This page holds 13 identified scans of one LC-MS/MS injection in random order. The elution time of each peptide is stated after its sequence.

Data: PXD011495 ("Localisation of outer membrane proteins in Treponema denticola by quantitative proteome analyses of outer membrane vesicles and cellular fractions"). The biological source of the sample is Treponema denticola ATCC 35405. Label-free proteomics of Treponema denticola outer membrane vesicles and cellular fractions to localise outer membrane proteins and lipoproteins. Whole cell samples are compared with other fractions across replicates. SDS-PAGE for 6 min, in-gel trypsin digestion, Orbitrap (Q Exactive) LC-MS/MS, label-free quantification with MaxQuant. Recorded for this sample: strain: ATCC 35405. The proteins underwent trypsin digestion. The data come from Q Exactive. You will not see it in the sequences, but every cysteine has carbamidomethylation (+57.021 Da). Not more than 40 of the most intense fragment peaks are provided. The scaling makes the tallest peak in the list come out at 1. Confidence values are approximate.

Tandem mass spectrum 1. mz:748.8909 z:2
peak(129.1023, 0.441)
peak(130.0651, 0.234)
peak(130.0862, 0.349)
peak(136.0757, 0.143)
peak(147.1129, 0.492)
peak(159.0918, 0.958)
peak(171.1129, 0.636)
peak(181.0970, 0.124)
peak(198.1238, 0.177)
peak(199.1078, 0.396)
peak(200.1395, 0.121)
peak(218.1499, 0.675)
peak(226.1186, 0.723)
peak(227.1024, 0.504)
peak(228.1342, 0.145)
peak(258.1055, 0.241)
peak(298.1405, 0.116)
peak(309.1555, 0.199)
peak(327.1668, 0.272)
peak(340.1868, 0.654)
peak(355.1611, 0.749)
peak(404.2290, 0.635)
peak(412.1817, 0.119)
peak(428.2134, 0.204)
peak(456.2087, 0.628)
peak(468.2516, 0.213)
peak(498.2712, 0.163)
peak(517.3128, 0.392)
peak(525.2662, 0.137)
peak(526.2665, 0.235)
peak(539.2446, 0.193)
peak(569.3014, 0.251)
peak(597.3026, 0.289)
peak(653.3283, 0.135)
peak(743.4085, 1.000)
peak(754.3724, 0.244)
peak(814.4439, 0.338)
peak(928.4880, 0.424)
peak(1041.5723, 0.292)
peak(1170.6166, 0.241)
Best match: TPQEINAPELWAK
Conf.: very strong
What each peak is: 129.1023 (y1-H2O), 130.0862 (y1-NH3), 147.1129 (y1), 159.0918 (imm W), 171.1129 (a2), 181.0970 (b2-H2O), 198.1238 (int PQ-CO), 199.1078 (b2), 200.1395 (y2-H2O), 218.1499 (y2), 226.1186 (int PQ), 227.1024 (int PE), 228.1342 (int IN), 298.1405 (int APE), 309.1555 (b3-H2O), 327.1668 (b3), 340.1868 (int PEL), 355.1611 (int PQE), 404.2290 (y3), 412.1817 (int NAPE), 428.2134 (a4), 456.2087 (b4), 517.3128 (y4), 526.2665 (int PELW), 597.3026 (int PELWA), 653.3283 (int PQEINA), 743.4085 (y6), 754.3724 (b7), 814.4439 (y7), 928.4880 (y8), 1041.5723 (y9), 1170.6166 (y10)
RT: 63.5 min

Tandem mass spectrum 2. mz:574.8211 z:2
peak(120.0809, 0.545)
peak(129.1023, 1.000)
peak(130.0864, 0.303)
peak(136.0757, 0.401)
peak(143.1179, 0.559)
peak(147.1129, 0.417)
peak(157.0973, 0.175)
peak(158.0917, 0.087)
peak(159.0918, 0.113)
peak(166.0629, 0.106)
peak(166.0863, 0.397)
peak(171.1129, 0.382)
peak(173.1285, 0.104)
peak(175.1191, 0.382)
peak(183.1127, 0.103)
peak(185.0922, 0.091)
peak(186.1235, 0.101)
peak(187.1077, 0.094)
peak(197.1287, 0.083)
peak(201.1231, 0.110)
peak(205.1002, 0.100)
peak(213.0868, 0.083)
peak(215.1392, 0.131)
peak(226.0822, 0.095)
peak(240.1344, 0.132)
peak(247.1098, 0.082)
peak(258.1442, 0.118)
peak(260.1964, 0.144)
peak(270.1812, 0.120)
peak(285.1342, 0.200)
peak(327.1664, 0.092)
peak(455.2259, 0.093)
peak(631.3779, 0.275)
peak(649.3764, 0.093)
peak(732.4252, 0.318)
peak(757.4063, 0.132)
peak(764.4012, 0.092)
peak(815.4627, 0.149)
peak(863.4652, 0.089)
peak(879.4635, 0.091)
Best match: GIVM[Oxidation]TGGGSLLK
Conf.: very strong
What each peak is: 129.1023 (y1-H2O), 130.0864 (y1-NH3), 143.1179 (a2), 147.1129 (y1), 171.1129 (b2), 240.1344 (int GSL-H2O), 258.1442 (int GSL), 260.1964 (y2), 270.1812 (b3), 631.3779 (y7), 732.4252 (y8), 815.4627 (y9-CH4SO), 879.4635 (y9)
RT: 52.0 min

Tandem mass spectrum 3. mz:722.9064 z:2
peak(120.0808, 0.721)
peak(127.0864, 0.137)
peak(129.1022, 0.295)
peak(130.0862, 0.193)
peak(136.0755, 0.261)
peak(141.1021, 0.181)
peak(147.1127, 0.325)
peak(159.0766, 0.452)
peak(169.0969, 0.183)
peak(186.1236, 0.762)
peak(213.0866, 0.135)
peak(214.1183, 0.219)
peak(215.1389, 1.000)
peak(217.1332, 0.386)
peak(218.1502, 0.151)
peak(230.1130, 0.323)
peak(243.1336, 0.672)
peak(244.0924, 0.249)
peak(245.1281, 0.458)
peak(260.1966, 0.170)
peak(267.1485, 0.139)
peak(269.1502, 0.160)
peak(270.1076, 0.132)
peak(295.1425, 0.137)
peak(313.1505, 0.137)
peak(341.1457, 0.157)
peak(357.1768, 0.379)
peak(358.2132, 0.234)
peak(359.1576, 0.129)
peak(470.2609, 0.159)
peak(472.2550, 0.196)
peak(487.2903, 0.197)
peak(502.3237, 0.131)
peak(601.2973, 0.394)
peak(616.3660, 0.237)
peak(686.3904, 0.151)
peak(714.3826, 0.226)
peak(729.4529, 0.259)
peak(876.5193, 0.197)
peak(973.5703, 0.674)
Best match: IETGAPFLNELLK
Conf.: very strong
What each peak is: 120.0808 (imm F), 129.1022 (y1-H2O), 130.0862 (y1-NH3), 141.1021 (int AP-CO), 147.1127 (y1), 159.0766 (int TG), 169.0969 (int AP), 215.1389 (a2), 217.1332 (int PF-CO), 230.1130 (int TGA), 243.1336 (b2), 244.0924 (int NE), 245.1281 (int PF), 260.1966 (y2), 357.1768 (int LNE), 358.2132 (int PFL), 359.1576 (int ETGA), 470.2609 (int LNEL), 472.2550 (int PFLN), 487.2903 (y8++), 502.3237 (y4), 601.2973 (int PFLNE), 616.3660 (y5), 714.3826 (int PFLNEL), 729.4529 (y6), 876.5193 (y7), 973.5703 (y8)
RT: 78.3 min

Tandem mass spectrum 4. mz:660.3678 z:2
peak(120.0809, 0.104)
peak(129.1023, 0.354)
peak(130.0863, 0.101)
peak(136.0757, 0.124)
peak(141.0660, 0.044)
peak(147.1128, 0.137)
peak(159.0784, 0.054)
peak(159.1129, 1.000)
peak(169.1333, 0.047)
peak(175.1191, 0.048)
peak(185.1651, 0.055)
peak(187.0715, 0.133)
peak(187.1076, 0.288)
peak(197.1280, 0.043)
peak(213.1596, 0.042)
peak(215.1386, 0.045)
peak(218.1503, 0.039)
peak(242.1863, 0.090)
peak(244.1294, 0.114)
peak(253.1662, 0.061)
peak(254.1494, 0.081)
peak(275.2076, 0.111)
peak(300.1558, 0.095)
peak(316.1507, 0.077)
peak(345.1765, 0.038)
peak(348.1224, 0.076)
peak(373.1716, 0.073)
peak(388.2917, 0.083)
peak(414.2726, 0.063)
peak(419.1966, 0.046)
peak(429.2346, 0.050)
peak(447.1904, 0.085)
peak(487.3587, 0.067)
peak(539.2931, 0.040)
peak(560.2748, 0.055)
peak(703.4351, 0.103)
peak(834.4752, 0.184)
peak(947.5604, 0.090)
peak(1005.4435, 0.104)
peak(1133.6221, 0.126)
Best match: SVGEIMTDVLKK
Conf.: very strong
What each peak is: 129.1023 (y1-H2O), 130.0863 (y1-NH3), 147.1128 (y1), 159.1129 (a2), 185.1651 (int VL-CO), 187.0715 (int GE), 187.1076 (b2), 213.1596 (int VL), 242.1863 (int LK), 244.1294 (b3), 275.2076 (y2), 300.1558 (int GEI), 316.1507 (int TDV), 345.1765 (a4), 348.1224 (int MTD), 373.1716 (b4), 388.2917 (y3), 429.2346 (int TDVL), 447.1904 (int MTDV), 487.3587 (y4), 703.4351 (y6), 834.4752 (y7), 947.5604 (y8), 1133.6221 (y10)
RT: 63.6 min

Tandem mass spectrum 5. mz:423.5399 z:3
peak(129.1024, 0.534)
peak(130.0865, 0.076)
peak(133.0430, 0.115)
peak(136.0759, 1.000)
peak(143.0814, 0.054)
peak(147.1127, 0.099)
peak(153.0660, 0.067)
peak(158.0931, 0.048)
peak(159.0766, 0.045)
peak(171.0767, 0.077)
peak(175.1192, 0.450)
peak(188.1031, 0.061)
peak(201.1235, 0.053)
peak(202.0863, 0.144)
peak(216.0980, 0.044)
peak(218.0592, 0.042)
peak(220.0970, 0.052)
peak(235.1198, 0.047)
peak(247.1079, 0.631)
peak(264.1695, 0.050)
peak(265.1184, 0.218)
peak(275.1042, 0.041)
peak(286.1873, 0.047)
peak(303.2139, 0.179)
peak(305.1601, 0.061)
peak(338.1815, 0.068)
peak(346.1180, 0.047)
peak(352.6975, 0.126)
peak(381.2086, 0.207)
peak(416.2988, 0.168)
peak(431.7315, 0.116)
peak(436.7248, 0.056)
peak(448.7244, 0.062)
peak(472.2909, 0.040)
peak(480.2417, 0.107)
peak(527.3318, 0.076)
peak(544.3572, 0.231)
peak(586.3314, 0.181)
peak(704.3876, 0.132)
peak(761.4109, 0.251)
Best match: EYNTGCQIKR
Conf.: very strong
What each peak is: 133.0430 (imm C(cam)), 136.0759 (imm Y), 158.0931 (y1-NH3), 159.0766 (int TG), 175.1192 (y1), 188.1031 (int NT-CO), 216.0980 (int NT), 218.0592 (int GC), 264.1695 (y4-NH3++), 265.1184 (a2), 275.1042 (b2-H2O), 286.1873 (y2-NH3), 303.2139 (y2), 346.1180 (int GCQ), 352.6975 (y5++), 381.2086 (y6++), 416.2988 (y3), 431.7315 (y7++), 480.2417 (y8-NH3++), 527.3318 (y4-NH3), 544.3572 (y4), 704.3876 (y5), 761.4109 (y6)
RT: 23.0 min

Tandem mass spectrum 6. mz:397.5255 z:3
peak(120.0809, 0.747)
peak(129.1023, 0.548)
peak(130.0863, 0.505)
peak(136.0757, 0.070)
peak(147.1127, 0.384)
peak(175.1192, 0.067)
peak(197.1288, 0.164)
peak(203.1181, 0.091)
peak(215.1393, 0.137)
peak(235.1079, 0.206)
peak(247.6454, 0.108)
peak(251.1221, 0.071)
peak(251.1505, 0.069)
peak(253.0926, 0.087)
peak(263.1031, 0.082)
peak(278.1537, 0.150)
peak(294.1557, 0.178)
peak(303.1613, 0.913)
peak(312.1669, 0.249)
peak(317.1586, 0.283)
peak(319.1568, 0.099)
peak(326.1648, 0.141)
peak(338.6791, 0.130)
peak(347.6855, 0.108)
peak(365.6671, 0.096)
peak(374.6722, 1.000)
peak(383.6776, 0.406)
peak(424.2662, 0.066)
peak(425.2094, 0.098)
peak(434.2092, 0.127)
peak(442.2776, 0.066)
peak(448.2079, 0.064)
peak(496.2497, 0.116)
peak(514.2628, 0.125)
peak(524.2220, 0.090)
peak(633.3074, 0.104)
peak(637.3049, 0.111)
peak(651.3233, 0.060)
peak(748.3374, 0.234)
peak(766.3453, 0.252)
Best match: ELRDHDFMK
Conf.: very strong
What each peak is: 120.0809 (imm F), 129.1023 (y1-H2O), 130.0863 (y1-NH3), 147.1127 (y1), 215.1393 (a2), 235.1079 (int DF-CO), 253.0926 (int DH), 263.1031 (int DF), 278.1537 (y2), 317.1586 (b5-H2O++), 326.1648 (b5++), 374.6722 (b6-H2O++), 383.6776 (b6++), 448.2079 (b7-H2O++), 496.2497 (b4-H2O), 514.2628 (b4), 524.2220 (int RDHD), 633.3074 (b5-H2O), 651.3233 (b5), 748.3374 (b6-H2O), 766.3453 (b6)
RT: 31.2 min

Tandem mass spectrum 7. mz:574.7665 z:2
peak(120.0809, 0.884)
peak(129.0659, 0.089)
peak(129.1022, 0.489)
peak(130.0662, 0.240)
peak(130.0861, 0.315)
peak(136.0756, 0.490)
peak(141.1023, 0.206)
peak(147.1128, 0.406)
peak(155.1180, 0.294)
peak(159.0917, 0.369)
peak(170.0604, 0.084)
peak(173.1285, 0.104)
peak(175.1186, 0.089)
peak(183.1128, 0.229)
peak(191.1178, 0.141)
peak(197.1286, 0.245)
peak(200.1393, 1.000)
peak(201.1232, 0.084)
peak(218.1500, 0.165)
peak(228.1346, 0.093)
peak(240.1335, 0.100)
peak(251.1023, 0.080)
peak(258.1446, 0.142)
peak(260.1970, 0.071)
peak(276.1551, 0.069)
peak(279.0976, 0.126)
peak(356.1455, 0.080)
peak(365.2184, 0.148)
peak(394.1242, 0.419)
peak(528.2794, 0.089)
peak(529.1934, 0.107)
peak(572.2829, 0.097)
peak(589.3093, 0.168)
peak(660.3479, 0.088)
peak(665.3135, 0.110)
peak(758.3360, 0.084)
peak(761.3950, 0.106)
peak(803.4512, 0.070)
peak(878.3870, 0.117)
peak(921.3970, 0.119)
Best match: NIYDDYFAK
Conf.: very strong
What each peak is: 120.0809 (imm F), 129.1022 (y1-H2O), 130.0861 (y1-NH3), 136.0756 (imm Y), 147.1128 (y1), 200.1393 (a2), 201.1232 (y2-NH3), 218.1500 (y2), 228.1346 (b2), 251.1023 (int YD-CO), 279.0976 (int YD), 365.2184 (y3), 394.1242 (int YDD), 528.2794 (y4), 758.3360 (y6), 921.3970 (y7)
RT: 60.9 min

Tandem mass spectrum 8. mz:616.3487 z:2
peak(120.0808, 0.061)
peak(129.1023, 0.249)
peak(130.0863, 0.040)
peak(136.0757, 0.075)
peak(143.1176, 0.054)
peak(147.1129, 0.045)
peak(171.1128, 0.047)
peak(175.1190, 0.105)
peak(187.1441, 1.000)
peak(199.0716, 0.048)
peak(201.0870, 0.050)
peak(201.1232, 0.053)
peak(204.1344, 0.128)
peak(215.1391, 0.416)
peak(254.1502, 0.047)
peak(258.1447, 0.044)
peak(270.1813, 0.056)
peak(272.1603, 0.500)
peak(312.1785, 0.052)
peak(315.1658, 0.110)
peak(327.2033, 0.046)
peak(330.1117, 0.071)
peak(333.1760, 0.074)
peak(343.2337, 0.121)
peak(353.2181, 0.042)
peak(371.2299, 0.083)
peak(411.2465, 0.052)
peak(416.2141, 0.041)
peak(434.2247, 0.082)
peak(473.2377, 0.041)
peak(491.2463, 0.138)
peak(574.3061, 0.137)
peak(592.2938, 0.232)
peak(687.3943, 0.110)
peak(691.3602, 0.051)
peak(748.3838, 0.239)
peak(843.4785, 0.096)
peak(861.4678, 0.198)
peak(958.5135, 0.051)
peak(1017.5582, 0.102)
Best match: TLGVIGVTGTEGK
Conf.: very strong
What each peak is: 129.1023 (y1-H2O), 130.0863 (y1-NH3), 143.1176 (int LG-CO), 147.1129 (y1), 171.1128 (int LG), 187.1441 (a2), 201.1232 (int VT), 204.1344 (y2), 215.1391 (b2), 254.1502 (b3-H2O), 258.1447 (int GVT), 270.1813 (int LGV), 272.1603 (b3), 315.1658 (y3-H2O), 327.2033 (int GVIG), 333.1760 (y3), 343.2337 (a4), 353.2181 (b4-H2O), 371.2299 (b4), 416.2141 (y4-H2O), 434.2247 (y4), 473.2377 (y5-H2O), 491.2463 (y5), 592.2938 (y6), 691.3602 (y7), 748.3838 (y8), 861.4678 (y9), 1017.5582 (y11)
Probably co-isolated: ESMAEVNEDGVIYVHR (3+, m/z 616.62): 175.1190 (y1), 312.1785 (y2), 411.2465 (y3), 574.3061 (y4), 687.3943 (y5), 843.4785 (y7), 958.5135 (y8)
RT: 53.7 min

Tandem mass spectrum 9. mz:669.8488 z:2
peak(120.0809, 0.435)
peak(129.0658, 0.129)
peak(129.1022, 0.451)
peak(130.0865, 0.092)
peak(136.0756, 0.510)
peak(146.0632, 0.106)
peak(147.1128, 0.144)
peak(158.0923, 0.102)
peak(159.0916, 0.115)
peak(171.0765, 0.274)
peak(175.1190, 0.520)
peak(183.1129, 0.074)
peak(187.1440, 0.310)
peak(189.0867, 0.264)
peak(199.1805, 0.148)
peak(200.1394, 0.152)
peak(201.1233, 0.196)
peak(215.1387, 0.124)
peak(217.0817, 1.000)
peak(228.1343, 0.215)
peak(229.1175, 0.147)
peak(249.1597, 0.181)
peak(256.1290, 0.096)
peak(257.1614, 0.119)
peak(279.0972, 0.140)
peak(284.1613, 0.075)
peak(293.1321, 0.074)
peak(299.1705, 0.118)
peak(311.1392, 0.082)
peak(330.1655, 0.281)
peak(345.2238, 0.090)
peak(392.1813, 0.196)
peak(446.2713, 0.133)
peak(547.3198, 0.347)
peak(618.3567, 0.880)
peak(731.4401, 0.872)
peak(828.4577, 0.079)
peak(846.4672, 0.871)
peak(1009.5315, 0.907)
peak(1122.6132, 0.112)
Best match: TDIYDIATTAVR
Conf.: very strong
What each peak is: 136.0756 (imm Y), 158.0923 (y1-NH3), 175.1190 (y1), 189.0867 (a2), 201.1233 (int DI-CO), 217.0817 (b2), 229.1175 (int DI), 257.1614 (y2-NH3), 279.0972 (int YD), 330.1655 (b3), 345.2238 (y3), 392.1813 (int DIY), 446.2713 (y4), 547.3198 (y5), 618.3567 (y6), 731.4401 (y7), 828.4577 (y8-H2O), 846.4672 (y8), 1009.5315 (y9), 1122.6132 (y10)
RT: 71.3 min

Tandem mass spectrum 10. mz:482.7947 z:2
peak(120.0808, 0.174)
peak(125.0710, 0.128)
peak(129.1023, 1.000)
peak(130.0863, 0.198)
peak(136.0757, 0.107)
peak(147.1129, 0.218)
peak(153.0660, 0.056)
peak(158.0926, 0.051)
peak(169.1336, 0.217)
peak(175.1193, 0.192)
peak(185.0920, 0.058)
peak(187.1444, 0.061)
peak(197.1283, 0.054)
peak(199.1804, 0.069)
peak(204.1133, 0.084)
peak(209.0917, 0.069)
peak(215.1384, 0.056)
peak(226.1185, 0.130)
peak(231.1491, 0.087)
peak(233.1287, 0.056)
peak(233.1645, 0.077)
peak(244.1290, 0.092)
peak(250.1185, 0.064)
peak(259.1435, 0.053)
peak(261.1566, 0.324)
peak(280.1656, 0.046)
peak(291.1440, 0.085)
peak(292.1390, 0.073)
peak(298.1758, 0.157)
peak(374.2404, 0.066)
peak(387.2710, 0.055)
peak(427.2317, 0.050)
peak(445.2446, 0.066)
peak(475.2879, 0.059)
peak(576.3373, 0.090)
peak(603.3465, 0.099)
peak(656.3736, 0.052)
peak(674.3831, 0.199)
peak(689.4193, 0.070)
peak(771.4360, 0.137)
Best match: KFITTINK
Conf.: very strong
What each peak is: 120.0808 (imm F), 129.1023 (y1-H2O), 130.0863 (y1-NH3), 147.1129 (y1), 244.1290 (y2-NH3), 259.1435 (b2-NH3), 261.1566 (y2), 374.2404 (y3), 475.2879 (y4), 576.3373 (y5), 689.4193 (y6)
RT: 34.0 min

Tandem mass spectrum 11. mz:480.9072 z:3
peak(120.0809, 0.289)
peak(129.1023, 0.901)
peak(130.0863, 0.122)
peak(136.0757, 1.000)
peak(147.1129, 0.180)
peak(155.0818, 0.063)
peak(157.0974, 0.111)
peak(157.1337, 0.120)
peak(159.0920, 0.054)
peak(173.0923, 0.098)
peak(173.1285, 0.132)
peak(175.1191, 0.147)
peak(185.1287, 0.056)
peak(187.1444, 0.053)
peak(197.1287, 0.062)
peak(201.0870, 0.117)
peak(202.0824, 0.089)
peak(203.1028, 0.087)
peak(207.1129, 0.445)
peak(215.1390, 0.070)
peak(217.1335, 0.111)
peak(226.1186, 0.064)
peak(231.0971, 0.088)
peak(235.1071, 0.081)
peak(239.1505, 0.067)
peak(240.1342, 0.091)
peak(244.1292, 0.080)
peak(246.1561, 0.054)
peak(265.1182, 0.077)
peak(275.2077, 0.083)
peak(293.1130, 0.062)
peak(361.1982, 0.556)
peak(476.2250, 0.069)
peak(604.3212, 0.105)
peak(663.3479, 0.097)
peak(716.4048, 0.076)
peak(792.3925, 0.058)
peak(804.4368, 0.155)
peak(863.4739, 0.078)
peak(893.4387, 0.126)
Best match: AYEALTEMEQKK
Conf.: very strong
What each peak is: 129.1023 (y1-H2O), 130.0863 (y1-NH3), 136.0757 (imm Y), 147.1129 (y1), 207.1129 (a2), 235.1071 (b2), 275.2077 (y2), 663.3479 (y5), 792.3925 (y6), 893.4387 (y7)
RT: 41.2 min

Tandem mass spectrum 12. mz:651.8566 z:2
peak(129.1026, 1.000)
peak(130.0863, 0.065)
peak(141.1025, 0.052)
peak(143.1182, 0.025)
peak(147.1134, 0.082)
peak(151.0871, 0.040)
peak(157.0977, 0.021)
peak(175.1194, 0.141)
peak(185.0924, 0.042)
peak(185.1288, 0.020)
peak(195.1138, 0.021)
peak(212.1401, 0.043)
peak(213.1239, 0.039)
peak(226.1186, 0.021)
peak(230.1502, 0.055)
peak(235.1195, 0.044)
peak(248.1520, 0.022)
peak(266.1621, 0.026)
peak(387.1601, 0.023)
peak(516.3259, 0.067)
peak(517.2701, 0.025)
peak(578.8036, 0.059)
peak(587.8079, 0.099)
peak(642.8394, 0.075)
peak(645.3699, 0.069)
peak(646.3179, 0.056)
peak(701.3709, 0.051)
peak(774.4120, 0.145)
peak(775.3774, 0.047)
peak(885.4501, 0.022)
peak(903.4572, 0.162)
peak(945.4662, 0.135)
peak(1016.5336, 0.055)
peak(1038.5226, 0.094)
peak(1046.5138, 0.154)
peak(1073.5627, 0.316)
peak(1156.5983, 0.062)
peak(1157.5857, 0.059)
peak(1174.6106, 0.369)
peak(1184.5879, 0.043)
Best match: KTGLEEENVRK
Conf.: very strong
What each peak is: 129.1026 (y1-H2O), 130.0863 (y1-NH3), 147.1134 (y1), 212.1401 (b2-H2O), 213.1239 (b2-NH3), 230.1502 (b2), 516.3259 (y4), 578.8036 (b10++), 587.8079 (y10++), 645.3699 (y5), 774.4120 (y6), 885.4501 (y7-H2O), 903.4572 (y7), 1016.5336 (y8), 1073.5627 (y9), 1156.5983 (b10), 1157.5857 (y10-NH3), 1174.6106 (y10)
RT: 21.9 min

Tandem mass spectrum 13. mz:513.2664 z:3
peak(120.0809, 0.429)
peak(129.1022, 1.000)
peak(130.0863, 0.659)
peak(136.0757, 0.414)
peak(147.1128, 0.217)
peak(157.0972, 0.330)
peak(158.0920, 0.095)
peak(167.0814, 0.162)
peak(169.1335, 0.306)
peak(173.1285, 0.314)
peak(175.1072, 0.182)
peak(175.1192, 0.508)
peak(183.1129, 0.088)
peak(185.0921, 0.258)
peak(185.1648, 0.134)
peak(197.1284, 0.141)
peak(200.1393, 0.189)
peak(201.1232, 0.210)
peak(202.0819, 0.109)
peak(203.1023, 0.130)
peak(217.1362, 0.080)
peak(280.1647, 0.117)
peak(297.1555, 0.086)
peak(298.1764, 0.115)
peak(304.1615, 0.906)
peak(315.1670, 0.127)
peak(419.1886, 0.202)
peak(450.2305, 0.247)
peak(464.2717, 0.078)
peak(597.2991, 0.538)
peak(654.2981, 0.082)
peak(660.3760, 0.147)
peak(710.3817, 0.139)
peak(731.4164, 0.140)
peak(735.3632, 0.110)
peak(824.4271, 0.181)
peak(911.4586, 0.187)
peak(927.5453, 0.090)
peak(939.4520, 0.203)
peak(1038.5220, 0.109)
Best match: TTPSIVGFTSKDER
Conf.: very strong
What each peak is: 120.0809 (imm F), 158.0920 (y1-NH3), 175.1072 (a2), 175.1192 (y1), 185.0921 (b2-H2O), 203.1023 (b2), 280.1647 (int PSI-H2O), 298.1764 (int PSI), 304.1615 (y2), 419.1886 (y3), 735.3632 (y6), 939.4520 (y8), 1038.5220 (y9)
RT: 48.4 min